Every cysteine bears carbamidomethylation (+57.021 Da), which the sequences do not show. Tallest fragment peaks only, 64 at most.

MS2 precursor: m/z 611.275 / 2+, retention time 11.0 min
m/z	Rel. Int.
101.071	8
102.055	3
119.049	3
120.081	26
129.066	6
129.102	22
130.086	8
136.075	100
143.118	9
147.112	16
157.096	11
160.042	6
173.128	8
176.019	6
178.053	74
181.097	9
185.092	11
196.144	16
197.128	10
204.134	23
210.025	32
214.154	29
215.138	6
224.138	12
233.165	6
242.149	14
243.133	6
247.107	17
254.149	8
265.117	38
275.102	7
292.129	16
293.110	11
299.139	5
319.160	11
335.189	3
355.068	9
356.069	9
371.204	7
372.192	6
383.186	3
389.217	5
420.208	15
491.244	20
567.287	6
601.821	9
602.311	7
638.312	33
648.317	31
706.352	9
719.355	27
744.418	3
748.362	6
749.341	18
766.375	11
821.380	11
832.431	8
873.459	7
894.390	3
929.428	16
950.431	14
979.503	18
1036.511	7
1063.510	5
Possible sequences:
* EYYQFATDGK (very strong, 99%)
Chemical formula: C56H76N12O19
Matched intensity: 43%
Cleavages seen: 8 of 9
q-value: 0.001
Stretches of unproven order: E1-Y2
Identified fragments:
immonium Q: 101.071
a1: 102.055
immonium F: 120.081
y1-18: 129.102
y1-17: 130.086
immonium Y: 136.075
y1: 147.112
y2: 204.134
a2: 265.117
b2-18: 275.102
b2: 293.110
y3: 319.160
y4: 420.208
y5: 491.244
y6: 638.312
y7-18: 748.362
y7-17: 749.341
y7: 766.375
y8: 929.428

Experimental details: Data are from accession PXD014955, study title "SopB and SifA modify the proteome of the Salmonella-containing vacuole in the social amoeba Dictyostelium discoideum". Species in the dataset: Dictyostelium discoideum and Salmonella enterica subsp. enterica serovar Typhimurium str. 14028S. Sample details: fraction: gel slice 1. Peptides were produced with trypsin as the protease. The peptide ions were fragmented by HCD; the mass spectrometer was Q Exactive.